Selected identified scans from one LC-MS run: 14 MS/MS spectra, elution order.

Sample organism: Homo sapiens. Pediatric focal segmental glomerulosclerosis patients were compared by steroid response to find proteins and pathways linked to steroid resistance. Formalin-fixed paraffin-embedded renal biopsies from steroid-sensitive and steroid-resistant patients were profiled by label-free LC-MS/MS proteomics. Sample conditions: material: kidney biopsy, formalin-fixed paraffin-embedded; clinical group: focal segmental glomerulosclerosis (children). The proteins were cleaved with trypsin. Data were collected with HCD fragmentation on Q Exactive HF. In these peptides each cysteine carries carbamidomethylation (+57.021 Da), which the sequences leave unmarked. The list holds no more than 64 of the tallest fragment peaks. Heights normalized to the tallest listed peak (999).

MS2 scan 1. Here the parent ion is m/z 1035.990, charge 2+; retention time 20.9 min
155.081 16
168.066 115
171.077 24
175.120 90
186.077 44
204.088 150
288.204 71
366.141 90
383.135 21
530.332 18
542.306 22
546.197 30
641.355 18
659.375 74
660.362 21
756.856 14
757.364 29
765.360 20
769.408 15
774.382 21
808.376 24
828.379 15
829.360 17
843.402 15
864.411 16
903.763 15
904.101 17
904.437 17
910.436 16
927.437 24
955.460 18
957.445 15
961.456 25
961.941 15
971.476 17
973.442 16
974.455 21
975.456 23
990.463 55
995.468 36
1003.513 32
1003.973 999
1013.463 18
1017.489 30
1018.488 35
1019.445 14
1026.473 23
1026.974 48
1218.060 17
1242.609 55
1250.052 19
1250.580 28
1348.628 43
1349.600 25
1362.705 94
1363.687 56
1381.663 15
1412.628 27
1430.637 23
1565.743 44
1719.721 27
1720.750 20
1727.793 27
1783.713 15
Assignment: AM[+15.9949]YQYRPQNEDELELR
ID confidence: 0.90
Theoretical neutral mass: 2069.9477 Da | Protein's organism: Homo sapiens
What each peak is:
175.120 y1
659.375 y5
288.204 y2
1242.609 y10
1026.974 parent-18^2+
1018.488 y8 iso1
1017.489 y8
530.332 y4
155.081 b2-64

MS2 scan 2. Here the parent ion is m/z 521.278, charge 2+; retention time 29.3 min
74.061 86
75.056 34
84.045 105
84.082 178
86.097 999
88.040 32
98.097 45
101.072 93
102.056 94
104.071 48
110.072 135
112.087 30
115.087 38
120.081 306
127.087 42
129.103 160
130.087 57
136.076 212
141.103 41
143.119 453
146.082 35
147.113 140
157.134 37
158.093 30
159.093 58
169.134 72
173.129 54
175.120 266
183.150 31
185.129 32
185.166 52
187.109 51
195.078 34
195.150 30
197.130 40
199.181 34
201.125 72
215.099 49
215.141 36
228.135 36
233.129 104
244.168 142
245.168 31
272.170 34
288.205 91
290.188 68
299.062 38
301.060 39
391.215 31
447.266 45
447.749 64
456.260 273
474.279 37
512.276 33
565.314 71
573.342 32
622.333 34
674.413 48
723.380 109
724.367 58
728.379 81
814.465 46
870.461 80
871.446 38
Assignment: VDVYGFVSR
ID confidence: 0.98
Theoretical neutral mass: 1040.5291 Da | Protein's organism: Homo sapiens
What each peak is:
120.081 imm(F)
175.120 y1
136.076 imm(Y)
728.379 y6
565.314 y5
187.109 a2
215.099 b2
512.276 parent-18^2+
88.040 imm(D)
158.093 y1-17
112.087 imm(R-17)

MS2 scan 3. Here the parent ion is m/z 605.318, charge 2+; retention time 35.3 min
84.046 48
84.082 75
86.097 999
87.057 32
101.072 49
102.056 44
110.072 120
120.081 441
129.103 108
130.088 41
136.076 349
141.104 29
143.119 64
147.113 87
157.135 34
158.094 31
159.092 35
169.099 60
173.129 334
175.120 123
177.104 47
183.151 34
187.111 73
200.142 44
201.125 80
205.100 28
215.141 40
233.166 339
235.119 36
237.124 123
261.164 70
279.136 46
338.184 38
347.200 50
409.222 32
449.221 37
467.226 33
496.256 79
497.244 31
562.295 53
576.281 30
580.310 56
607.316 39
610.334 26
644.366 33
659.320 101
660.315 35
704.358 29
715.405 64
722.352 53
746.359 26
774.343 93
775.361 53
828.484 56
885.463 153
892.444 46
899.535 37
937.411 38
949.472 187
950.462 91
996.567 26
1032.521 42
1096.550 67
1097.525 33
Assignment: IFGGLDM[+15.9949]LAEK
ID confidence: 0.99
Theoretical neutral mass: 1208.6111 Da | Protein's organism: Homo sapiens
What each peak is:
86.097 imm(L/I)
120.081 imm(F)
233.166 a2
949.472 y9
129.103 y1-18
147.113 y1
84.082 imm(K-17)
261.164 b2
1096.550 y10
722.352 y6
347.200 y3
84.046 imm(E-18)
177.104 FG-28 internal
892.444 y8
102.056 imm(E)
130.088 y1-17
607.316 y5
205.100 FG internal
Further peaks fit a co-eluting peptide: ELSHLPSLYDYSAYR, charge 3, m/z 605.30; its peaks: y1 175.120, y2 338.184, y3 409.222, b4 467.226, y4 496.256, b5 580.310, y5 659.320, y6 774.343, y7 937.411

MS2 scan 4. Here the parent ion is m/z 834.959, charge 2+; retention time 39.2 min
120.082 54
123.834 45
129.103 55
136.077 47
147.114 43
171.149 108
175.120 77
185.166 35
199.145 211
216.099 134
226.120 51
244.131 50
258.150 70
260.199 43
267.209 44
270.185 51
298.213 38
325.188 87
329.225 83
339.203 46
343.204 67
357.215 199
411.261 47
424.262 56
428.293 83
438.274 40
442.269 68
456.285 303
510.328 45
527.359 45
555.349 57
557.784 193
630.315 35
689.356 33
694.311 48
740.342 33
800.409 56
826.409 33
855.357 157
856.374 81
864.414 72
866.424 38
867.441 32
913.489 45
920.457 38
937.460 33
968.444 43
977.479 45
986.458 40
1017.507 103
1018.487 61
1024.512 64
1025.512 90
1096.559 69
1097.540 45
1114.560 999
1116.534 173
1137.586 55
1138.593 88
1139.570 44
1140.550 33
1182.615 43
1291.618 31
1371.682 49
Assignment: VVVSGLPPSGSWQDLK
ID confidence: 0.99
Theoretical neutral mass: 1667.8883 Da | Protein's organism: Homo sapiens
What each peak is:
1114.560 y10
199.145 b2
357.215 y3-18
557.784 y10^2+
171.149 a2
1017.507 y9
1096.559 y10-18
442.269 b5
555.349 b6
424.262 b5-18
129.103 y1-18
226.120 VSG-18 internal
244.131 VSG internal
1097.540 y10-17
527.359 a6
260.199 y2
147.114 y1
920.457 y8
298.213 b3

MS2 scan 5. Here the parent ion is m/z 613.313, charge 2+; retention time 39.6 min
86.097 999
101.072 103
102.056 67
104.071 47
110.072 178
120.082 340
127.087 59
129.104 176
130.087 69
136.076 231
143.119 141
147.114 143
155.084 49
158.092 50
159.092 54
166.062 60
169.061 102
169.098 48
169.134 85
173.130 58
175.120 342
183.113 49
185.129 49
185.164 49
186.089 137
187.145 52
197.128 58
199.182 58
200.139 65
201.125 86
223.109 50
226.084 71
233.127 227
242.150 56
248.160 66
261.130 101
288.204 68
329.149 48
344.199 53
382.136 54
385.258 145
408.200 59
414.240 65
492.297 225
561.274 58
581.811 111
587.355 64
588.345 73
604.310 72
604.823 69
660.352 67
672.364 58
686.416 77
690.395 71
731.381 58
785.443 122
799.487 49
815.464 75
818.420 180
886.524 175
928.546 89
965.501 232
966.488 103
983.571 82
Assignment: M[+15.9949]LFSAVEWAR
ID confidence: 0.99
Theoretical neutral mass: 1224.5961 Da | Protein's organism: Homo sapiens
What each peak is:
86.097 imm(L/I)
175.120 y1
120.082 imm(F)
965.501 y8
818.420 y7
261.130 b2
604.310 parent-18^2+
660.352 y5
102.056 imm(E)
408.200 b3
561.274 y4
197.128 b2-64
731.381 y6
159.092 imm(W)
344.199 b3-64
158.092 y1-17

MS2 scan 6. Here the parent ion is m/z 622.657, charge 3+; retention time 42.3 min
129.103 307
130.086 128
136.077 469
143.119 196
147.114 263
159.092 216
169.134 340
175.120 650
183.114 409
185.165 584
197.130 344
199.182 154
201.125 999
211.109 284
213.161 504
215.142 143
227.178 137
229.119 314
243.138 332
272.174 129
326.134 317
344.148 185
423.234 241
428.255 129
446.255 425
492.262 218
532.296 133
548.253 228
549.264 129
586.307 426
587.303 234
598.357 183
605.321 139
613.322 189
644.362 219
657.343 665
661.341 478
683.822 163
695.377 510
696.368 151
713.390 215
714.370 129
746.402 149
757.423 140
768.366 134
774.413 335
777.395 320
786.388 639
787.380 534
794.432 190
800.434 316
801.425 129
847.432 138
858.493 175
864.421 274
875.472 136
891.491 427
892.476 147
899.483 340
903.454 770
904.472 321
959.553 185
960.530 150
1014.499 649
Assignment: RFDEILEVSDGIM[+15.9949]VAR
ID confidence: 0.99
Theoretical neutral mass: 1864.9353 Da | Protein's organism: Homo sapiens
What each peak is:
903.454 b7
175.120 y1
661.341 b5
774.413 b6
777.395 y7
800.434 y8-64
864.421 y8
548.253 b4
492.262 y4

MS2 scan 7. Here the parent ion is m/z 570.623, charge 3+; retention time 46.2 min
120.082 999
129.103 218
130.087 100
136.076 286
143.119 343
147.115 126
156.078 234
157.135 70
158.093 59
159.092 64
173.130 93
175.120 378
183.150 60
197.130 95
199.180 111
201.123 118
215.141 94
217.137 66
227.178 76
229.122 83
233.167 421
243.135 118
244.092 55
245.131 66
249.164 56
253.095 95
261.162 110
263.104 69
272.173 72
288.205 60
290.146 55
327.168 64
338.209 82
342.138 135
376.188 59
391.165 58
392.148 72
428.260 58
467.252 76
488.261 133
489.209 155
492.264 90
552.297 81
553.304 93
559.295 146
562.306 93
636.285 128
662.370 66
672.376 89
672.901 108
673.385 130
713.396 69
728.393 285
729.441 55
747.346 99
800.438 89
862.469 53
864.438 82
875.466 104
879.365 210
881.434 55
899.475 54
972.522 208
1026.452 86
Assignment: FDEILEVSDGIM[+15.9949]VAR
ID confidence: 0.98
Theoretical neutral mass: 1708.8342 Da | Protein's organism: Homo sapiens
What each peak is:
120.082 imm(F)
175.120 y1
492.264 y4
864.438 y8
392.148 b3
263.104 b2
713.396 y7-64
662.370 y6
158.093 y1-17

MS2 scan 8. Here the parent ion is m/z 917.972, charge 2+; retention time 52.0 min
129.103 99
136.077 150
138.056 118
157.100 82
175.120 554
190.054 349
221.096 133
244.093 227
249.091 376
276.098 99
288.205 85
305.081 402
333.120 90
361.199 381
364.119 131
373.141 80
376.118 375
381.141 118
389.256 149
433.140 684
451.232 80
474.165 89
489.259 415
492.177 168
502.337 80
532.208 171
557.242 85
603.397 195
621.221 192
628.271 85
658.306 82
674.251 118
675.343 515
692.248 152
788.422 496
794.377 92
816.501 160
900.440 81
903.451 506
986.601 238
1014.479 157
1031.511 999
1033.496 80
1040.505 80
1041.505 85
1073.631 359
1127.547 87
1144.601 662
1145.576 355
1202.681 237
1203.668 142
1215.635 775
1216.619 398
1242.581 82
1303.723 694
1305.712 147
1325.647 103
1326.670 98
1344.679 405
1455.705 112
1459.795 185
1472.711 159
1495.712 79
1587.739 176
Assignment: [+42.0106]-M[+15.9949]DAGVTESGLNVTLTIR
ID confidence: 0.99
Theoretical neutral mass: 1833.9142 Da | Protein's organism: Homo sapiens
What each peak is:
1303.723 y12
433.140 b4
175.120 y1
305.081 b2
376.118 b3
1073.631 y10
190.054 b1
986.601 y9
1202.681 y11
244.093 DAG internal
532.208 b5
816.501 y7
389.256 y3
288.205 y2
502.337 y4
Further peaks fit a co-eluting peptide: M[+15.9949]TDQEAIQDLWQWR, charge 2, m/z 918.43; its peaks: b2 249.091, y2 361.199, b3 364.119, y3 489.259, b4 492.177, b5 621.221, y4 675.343, y5 788.422, y6 903.451, y7 1031.511, y9 1215.635, y10 1344.679

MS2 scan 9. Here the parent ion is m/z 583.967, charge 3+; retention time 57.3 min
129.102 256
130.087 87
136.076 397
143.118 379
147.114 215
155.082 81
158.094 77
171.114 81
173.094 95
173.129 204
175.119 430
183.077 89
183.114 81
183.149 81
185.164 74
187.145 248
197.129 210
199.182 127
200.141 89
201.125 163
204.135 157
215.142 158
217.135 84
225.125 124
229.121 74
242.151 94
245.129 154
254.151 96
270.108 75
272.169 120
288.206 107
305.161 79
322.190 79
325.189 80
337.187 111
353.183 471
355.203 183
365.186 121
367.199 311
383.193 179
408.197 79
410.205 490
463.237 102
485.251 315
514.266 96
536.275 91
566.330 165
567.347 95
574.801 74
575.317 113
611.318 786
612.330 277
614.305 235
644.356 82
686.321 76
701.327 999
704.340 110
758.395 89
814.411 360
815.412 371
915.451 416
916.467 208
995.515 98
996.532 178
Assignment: EASIYTGITLSEYFR
ID confidence: 0.99
Theoretical neutral mass: 1748.8621 Da | Protein's organism: Homo sapiens
What each peak is:
701.327 y5
175.119 y1
915.451 y7
136.076 imm(Y)
815.412 y6 iso1
814.411 y6
485.251 y3
383.193 b4-18
173.094 a2
183.077 b2-18
322.190 y2
305.161 y2-17
158.094 y1-17
270.108 b3-18

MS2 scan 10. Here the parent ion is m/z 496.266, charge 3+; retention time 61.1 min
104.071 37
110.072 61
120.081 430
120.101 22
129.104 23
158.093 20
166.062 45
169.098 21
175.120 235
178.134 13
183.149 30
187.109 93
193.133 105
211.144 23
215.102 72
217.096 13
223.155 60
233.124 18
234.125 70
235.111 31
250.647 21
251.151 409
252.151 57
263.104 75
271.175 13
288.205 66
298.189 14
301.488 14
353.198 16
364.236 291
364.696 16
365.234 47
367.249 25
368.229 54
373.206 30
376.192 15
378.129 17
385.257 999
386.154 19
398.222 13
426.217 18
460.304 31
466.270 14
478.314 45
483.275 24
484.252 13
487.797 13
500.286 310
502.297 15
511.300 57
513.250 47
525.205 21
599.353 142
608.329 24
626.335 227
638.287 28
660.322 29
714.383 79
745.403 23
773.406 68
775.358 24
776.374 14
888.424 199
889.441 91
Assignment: LHIFDFDVDPLR
ID confidence: 0.99
Theoretical neutral mass: 1485.7616 Da | Protein's organism: Homo sapiens
What each peak is:
385.257 y3
120.081 imm(F)
251.151 b2
500.286 y4
364.236 b3
175.120 y1
626.335 b5
888.424 b7
599.353 y5
193.133 y3^2+
187.109 DV-28 internal
714.383 y6
263.104 FD internal
215.102 DV internal
773.406 b6
288.205 y2
110.072 imm(H)
223.155 a2
511.300 b4
368.229 y3-17
513.250 HIFD internal
235.111 FD-28 internal
183.149 PL-28 internal
367.249 y3-18
608.329 b5-18
745.403 a6
211.144 PL internal
250.647 y4^2+
158.093 y1-17
378.129 DFD internal
271.175 y2-17
398.222 HIF internal

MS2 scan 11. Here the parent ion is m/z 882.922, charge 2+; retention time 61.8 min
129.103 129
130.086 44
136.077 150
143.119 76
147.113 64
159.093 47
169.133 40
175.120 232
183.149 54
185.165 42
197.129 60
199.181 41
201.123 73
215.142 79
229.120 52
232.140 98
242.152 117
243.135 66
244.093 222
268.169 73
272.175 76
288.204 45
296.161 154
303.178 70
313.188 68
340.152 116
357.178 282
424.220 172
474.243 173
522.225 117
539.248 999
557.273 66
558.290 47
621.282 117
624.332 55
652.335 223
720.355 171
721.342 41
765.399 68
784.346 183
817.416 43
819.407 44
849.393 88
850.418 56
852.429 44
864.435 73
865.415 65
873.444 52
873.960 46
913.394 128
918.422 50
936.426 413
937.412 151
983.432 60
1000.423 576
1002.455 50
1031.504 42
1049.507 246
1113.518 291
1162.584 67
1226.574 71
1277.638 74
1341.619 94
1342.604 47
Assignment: [-17.0265]-QALQDLLSEYM[+15.9949]GNAGR
ID confidence: 0.99
Theoretical neutral mass: 1763.8148 Da | Protein's organism: Homo sapiens
What each peak is:
539.248 b5
1000.423 y9
936.426 y9-64
1113.518 y10
357.178 LQD internal
1049.507 y10-64
175.120 y1
652.335 b6
244.093 QD internal
784.346 y7
474.243 y5
424.220 b4
296.161 b3
136.077 imm(Y)
913.394 y8
522.225 b5-17
621.282 y6
242.152 LQ internal
232.140 y2
1341.619 y12
849.393 y8-64
201.123 LS internal
268.169 a3
1226.574 y11
303.178 y3
313.188 ALQ internal
1162.584 y11-64
229.120 DL internal

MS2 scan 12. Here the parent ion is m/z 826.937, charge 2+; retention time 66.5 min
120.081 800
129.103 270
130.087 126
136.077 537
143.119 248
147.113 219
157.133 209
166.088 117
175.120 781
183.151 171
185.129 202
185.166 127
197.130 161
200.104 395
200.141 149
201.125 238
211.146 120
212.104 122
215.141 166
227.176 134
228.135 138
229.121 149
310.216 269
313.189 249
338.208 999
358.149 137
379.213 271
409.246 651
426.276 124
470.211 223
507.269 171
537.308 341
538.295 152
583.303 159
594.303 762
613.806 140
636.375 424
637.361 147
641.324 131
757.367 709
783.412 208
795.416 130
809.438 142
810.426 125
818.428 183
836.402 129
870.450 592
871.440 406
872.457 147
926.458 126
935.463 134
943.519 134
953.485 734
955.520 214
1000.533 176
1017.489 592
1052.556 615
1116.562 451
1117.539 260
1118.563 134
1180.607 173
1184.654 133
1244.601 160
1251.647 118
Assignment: [-17.0265]-QLIAQVM[+15.9949]LYSQGFR
ID confidence: 0.99
Theoretical neutral mass: 1651.8392 Da | Protein's organism: Homo sapiens
What each peak is:
338.208 b3
120.081 imm(F)
175.120 y1
594.303 y5
953.485 y8-64
757.367 y6
409.246 b4
1052.556 y9-64
870.450 y7
1017.489 y8
136.077 imm(Y)
1116.562 y9
636.375 b6
200.104 AQ internal
537.308 b5
379.213 y3
310.216 a3
313.189 IAQ internal
157.133 IA-28 internal
783.412 b7
185.129 IA internal
507.269 y4
197.130 a2
200.141 QV-28 internal
613.806 y10-18^2+
228.135 QV internal
227.176 LI internal
426.276 LIAQ internal
1251.647 y11-64

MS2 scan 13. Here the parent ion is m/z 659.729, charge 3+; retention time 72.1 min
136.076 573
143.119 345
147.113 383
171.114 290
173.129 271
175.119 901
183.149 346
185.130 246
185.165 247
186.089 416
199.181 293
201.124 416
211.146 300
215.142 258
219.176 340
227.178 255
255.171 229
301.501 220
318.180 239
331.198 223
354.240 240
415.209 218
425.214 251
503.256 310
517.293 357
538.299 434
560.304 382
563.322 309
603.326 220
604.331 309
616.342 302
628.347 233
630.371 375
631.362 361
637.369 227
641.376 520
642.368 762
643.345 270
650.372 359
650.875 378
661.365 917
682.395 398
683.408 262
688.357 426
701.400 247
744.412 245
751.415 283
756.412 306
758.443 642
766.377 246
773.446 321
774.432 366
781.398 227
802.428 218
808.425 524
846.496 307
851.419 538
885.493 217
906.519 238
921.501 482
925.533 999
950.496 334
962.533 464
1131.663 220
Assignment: LGIPGPTPLPLLGNVLSYR
ID confidence: 0.99
Theoretical neutral mass: 1976.1459 Da | Protein's organism: Homo sapiens
What each peak is:
925.533 b10-18
175.119 y1
136.076 imm(Y)
808.425 y7
921.501 y8
538.299 y4
143.119 a2
563.322 PGPTPL internal
846.496 b9
171.114 b2
751.415 y6
425.214 y3
637.369 y5
1131.663 y10

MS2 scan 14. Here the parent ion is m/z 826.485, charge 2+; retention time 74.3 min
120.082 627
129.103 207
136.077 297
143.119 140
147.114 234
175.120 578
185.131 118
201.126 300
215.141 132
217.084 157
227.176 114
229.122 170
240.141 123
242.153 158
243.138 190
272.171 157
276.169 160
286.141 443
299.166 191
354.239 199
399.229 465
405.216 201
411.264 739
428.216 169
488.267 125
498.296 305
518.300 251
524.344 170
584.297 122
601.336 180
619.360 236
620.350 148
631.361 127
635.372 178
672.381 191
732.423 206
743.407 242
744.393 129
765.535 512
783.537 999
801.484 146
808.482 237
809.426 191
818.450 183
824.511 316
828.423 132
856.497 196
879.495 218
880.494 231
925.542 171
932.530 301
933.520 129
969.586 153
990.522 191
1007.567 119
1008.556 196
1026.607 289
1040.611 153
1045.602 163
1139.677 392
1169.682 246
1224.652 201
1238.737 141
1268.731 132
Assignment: ALGAAVEALLAALGAANR
ID confidence: 0.99
Theoretical neutral mass: 1650.9417 Da | Protein's organism: Homo sapiens
What each peak is:
175.120 y1
1169.682 y12
743.407 y8
856.497 y9
672.381 y7
601.336 y6
242.153 b3
1040.611 y11
969.586 y10
1268.731 y13
488.267 y5
185.131 b2